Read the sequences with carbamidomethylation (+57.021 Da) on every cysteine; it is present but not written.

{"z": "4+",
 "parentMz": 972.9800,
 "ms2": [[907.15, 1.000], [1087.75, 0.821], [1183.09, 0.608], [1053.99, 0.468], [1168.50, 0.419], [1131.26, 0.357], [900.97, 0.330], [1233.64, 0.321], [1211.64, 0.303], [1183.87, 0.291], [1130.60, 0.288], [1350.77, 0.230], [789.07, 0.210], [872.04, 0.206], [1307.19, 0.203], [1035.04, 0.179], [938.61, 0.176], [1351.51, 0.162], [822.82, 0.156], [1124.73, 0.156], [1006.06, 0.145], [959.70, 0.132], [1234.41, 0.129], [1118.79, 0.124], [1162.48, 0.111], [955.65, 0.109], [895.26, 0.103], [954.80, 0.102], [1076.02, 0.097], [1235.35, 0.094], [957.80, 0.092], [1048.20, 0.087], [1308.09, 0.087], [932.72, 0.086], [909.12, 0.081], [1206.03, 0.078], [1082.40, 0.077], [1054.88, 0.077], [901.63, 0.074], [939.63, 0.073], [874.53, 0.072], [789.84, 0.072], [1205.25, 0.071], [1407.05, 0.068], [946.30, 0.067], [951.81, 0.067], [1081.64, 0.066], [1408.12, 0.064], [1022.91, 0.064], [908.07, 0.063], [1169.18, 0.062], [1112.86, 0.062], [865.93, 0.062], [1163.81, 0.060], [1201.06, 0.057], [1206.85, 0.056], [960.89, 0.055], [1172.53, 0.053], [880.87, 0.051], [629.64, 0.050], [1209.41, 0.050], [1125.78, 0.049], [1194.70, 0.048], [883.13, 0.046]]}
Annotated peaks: y10 (1130.60) | y22^2 (1183.09) | y22^3 (789.07) | y23^2 +T (1233.64) | y23^3 (822.82) | y24^2 +F (1307.19) | y24^3 (872.04) | y25^2 +S (1350.77) | y25^3 (900.97) | y26^3 +L (938.61) | y28^3 +TT (1006.06) | y29^3 +S (1035.04) | y30^3 +G (1053.99) | y31^3 +T (1087.75) | y33^3 +LE (1168.50) | y34^3 +E (1211.64) | b8 (874.53) | b25^2 (1351.51)
Match: WAELETGSTTLSFTPLEQ(deam)HETAITGGVQTASKDEPR
How sure: outside chance
Alternatives: WAELETGSTTLSFTPLEQHETAITGGVQTASKDEPR selected as M+1 (outside chance); WAELETGSTTLSFTPLEQHETAITGGVQ(deam)TASKDEPR (outside chance)

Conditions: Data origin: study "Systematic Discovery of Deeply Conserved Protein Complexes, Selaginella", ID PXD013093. Species: Selaginella moellendorffii. Proteins were cut into peptides with trypsin. Instrument of acquisition: Orbitrap Fusion Lumos. Fragments were measured at unit resolution, so match them within 0.5 m/z.